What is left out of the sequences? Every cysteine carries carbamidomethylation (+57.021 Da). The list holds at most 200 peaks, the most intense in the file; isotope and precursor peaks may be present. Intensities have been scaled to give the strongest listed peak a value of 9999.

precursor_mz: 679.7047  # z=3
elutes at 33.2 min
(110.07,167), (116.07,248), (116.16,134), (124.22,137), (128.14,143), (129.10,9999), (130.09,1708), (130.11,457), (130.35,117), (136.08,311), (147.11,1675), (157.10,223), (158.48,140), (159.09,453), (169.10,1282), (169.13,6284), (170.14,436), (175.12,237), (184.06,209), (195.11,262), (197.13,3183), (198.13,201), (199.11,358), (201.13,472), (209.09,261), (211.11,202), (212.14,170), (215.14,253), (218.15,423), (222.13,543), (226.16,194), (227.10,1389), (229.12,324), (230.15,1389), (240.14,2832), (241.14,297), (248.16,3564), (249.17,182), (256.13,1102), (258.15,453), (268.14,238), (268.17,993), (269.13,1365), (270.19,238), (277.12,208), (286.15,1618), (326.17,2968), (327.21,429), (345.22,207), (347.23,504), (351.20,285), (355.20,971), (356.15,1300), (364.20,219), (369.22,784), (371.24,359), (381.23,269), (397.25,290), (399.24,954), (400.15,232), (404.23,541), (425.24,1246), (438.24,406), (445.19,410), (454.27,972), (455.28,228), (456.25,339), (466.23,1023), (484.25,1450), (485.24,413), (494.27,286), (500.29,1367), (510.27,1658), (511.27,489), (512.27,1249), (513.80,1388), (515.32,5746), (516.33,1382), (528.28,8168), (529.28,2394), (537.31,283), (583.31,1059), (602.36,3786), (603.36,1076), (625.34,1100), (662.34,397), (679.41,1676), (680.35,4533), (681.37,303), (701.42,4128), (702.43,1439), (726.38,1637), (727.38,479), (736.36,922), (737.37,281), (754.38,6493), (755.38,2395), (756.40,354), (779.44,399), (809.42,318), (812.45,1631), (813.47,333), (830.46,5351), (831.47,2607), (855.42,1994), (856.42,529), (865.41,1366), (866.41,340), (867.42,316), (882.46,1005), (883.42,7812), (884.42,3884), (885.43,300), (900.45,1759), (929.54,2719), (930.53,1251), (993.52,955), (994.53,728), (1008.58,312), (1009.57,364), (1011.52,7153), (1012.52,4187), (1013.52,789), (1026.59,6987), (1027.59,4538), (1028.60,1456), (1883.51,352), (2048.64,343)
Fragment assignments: 116.07 [y(2)-NH3 2+]; 129.10 [y(1)-H2O]; 130.09 [y(1)-NH3]; 130.11 [y(1)-H2O isotope]; 147.11 [y(1)]; 169.10 [int PA]; 169.13 [int PV-CO]; 170.14 [int PV-CO isotope]; 197.13 [int PV]; 198.13 [int PV isotope]; 199.11 [int Q(+0.98)P-CO]; 201.13 [y(4)-NH3 2+]; 211.11 [int VE-H2O]; 226.16 [int KP]; 227.10 [int Q(+0.98)P]; 229.12 [int VE]; 230.15 [y(2)-H2O]; 240.14 [int EK-H2O]; 241.14 [int EK-H2O isotope]; 248.16 [y(2)]; 249.17 [y(2) isotope]; 256.13 [b(4)-NH3 2+]; 258.15 [int EK]; 268.14 [b(2)-H2O]; 268.17 [int PAV]; 269.13 [b(2)-NH3]; 270.19 [int RI]; 286.15 [b(2)]; 326.17 [int PVE]; 347.23 [y(3)]; 355.20 [int EKP]; 356.15 [int Q(+0.98)PE]; 369.22 [int PAVT]; 371.24 [a(3)]; 381.23 [b(3)-H2O]; 399.24 [b(3)]; 425.24 [int PVEV]; 454.27 [int EKPV]; 484.25 [int PEEK]; 485.24 [int PEEK isotope]; 500.29 [a(4)]; 510.27 [b(4)-H2O]; 512.27 [int PVEVS]; 513.80 [y(10) 2+]; 515.32 [y(5)]; 516.33 [y(5) isotope]; 528.28 [b(4)]; 529.28 [b(4) isotope]; 602.36 [y(6)]; 603.36 [y(6) isotope]; 625.34 [b(5)]; 701.42 [y(7)]; 702.43 [y(7) isotope]; 726.38 [a(6)]; 727.38 [a(6) isotope]; 736.36 [b(6)-H2O]; 737.37 [b(6)-H2O isotope]; 754.38 [b(6)]; 755.38 [b(6) isotope]; 812.45 [y(8)-H2O]; 830.46 [y(8)]; 831.47 [y(8) isotope]; 855.42 [a(7)]; 856.42 [a(7) isotope]; 865.41 [b(7)-H2O]; 866.41 [b(7)-H2O isotope]; 867.42 [b(7)-H2O 2nd isotope]; 883.42 [b(7)]; 884.42 [b(7) isotope]; 885.43 [b(7) 2nd isotope]; 929.54 [y(9)]; 930.53 [y(9) isotope]; 1008.58 [y(10)-H2O]; 1009.57 [y(10)-NH3]; 1011.52 [b(8)]; 1012.52 [b(8) isotope]; 1013.52 [b(8) 2nd isotope]; 1026.59 [y(10)]; 1027.59 [y(10) isotope]; 1028.60 [y(10) 2nd isotope]
Shortlist:
1. ERIQ(+0.98)PEEKPVEVSPAVTK: 99%
Monoisotopic mass: 2036.0790 Da
Precursor error: +6.5 ppm
Matched intensity: 87%
Cleavages seen: 15 of 17
Order not fixed by the main ion series: E1-R2, P14-A15

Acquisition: In terms of species, the sample is from Homo sapiens. Proteolysis was carried out with trypsin. Ions fragmented via HCD.